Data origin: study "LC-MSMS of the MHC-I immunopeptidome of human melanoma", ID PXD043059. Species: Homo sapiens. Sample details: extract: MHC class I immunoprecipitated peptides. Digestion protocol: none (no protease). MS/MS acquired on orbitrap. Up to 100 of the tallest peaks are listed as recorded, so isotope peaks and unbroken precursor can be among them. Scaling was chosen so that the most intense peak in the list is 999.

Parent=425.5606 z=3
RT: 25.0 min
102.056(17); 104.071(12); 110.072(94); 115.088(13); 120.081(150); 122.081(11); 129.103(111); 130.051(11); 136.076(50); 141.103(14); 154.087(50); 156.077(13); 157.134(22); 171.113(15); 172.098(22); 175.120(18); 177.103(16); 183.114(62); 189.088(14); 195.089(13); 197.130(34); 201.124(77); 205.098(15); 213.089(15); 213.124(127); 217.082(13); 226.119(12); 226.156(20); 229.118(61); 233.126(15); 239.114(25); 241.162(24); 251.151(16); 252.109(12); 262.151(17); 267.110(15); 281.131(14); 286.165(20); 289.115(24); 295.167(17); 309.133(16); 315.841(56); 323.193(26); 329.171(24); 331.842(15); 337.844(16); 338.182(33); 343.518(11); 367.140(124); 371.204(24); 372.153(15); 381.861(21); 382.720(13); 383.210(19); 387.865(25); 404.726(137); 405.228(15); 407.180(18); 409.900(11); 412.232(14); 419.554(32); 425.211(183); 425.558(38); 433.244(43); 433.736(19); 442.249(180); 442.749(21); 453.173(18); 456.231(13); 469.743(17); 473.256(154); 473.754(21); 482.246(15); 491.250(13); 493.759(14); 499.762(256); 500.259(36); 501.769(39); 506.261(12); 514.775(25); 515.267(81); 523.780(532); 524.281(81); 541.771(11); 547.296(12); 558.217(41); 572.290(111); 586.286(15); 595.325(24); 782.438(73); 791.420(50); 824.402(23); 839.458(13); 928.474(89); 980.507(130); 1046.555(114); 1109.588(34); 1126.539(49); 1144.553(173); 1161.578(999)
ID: LDTHGRKERY
Conf.: high
Mods: none
Formula: C54H87N19O17
Precursor error: +5.7 ppm
Matched intensity: 55%
Cleavages seen: 7 of 9
Observed mass: 1273.660 Da
Order taken from the database: H4-R6
Marked peaks: 338.182 = y2+, 595.325 = y4+, 473.256 = y7++, 315.841 = y7+++, 1046.555 = y8+, 523.780 = y8++, 1161.578 = y9+, 387.865 = y9+++, 229.118 = b2+, 404.726 = b7++, 547.296 = b9++, 928.474 = y7-NH3+, 514.775 = y8-H2O++, 515.267 = y8-NH3++, 1144.553 = y9-NH3+, 572.290 = y9-H2O++, 791.420 = b7-NH3+, 201.124 = a2+, 419.554 = prec-H2O+++, 425.558 = prec+++, 189.088 = internal DT-CO, 195.089 = internal HG, 217.082 = internal DT, 239.114 = internal TH, 102.056 = imm E, 110.072 = imm H, 136.076 = imm Y, 405.228 = b7++ isotope, 473.754 = y7++ isotope, 524.281 = y8++ isotope